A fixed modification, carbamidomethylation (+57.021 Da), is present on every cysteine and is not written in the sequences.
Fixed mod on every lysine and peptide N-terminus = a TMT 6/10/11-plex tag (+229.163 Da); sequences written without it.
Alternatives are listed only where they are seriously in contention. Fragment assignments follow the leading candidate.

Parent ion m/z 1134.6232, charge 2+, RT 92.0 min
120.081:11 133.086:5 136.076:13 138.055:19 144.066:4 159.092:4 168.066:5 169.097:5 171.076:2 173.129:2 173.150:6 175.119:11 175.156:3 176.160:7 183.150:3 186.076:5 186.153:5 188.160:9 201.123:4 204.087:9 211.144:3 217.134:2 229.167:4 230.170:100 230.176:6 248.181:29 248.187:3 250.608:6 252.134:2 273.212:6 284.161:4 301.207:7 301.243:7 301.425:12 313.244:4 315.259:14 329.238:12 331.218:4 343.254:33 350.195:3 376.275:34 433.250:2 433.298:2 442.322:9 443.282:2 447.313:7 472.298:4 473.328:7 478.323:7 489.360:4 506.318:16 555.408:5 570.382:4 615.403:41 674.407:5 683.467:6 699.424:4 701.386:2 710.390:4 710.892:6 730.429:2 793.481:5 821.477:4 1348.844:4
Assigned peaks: y1 = 376.275 | y2 = 447.313 | y4 = 615.403 | y5 = 730.429 | b1 = 343.254 | b2 = 506.318 | b4 = 674.407 | b5 = 821.477 | a1 = 315.259 | a2 = 478.323 | a5 = 793.481 | F immonium = 120.081 | Y immonium = 136.076 | whole tag = 230.170
Candidate sequences: {"LYPAFM(+15.99)EGIALSDPAAK": 0.99}
Modified residues: oxidation on M6
Calculated mass: 2267.2277 Da
Precursor mass error: +1.8 ppm
Share of listed intensity explained: 51%
Bond coverage: 8 of 16
Taxon: Mus musculus
Precursor neutral mass: 2267.232 Da

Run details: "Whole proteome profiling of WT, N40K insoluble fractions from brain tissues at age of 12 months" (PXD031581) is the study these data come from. The biological source of the sample is Mus musculus. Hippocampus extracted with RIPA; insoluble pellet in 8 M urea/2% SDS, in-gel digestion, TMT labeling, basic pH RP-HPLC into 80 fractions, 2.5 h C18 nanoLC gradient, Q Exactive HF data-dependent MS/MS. Sample conditions: run type: fraction series; material: hippocampus; time: 12 months of age; extract: RIPA-insoluble fraction (8 M urea, 2% SDS); tmt mix: wild type and N40K transgenic; fraction: 28. Proteolysis: trypsin. For these measurements the instrument was Q Exactive HF and fragmentation was done by HCD.